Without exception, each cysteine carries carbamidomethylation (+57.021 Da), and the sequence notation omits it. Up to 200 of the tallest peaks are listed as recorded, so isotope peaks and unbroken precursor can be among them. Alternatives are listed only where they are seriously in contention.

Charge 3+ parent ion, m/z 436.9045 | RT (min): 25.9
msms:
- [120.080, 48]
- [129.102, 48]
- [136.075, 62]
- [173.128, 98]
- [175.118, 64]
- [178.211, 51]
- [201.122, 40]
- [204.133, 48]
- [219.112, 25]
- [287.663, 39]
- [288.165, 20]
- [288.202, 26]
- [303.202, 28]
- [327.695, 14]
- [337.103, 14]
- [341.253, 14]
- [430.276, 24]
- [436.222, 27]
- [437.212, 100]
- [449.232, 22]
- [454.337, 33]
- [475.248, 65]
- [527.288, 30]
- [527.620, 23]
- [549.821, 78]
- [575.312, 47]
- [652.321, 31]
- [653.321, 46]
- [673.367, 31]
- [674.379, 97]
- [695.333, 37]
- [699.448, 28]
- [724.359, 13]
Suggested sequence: KVLICGYGDVGK
Probability correct: 99%
Mods: only the fixed ones; Chemical formula: C58H97N15O17S; Matched intensity: 24%; Cleavages seen: 6 of 11; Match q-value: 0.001; Species: Mycolicibacterium smegmatis; Observed mass: 1307.692 Da; Order taken from the database: K1-L3, G6-Y7, G8-D9, G11-K12
What each peak is: 475.248 y5, 136.075 imm. Y, 129.102 y1-H2O, 204.133 y2, 695.333 y7, 454.337 b4, 303.202 y3, 341.253 b3

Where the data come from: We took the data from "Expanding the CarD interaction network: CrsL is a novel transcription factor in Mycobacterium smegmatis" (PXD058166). Species of origin: Mycolicibacterium smegmatis. Experimental condition: material: cells; genotype: ApeB-FLAG; treatment: anhydrotetracycline induction; dose: 10 ng/mL anhydrotetracycline; time: stationary phase (24 h); medium: Middlebrook 7H9 with 0.2% glycerol and 0.05% Tween 80; extract: anti-FLAG immunoprecipitation eluate. Enzymatic digestion was performed using trypsin. Fragment spectra were generated by HCD and measured on Orbitrap Fusion Lumos.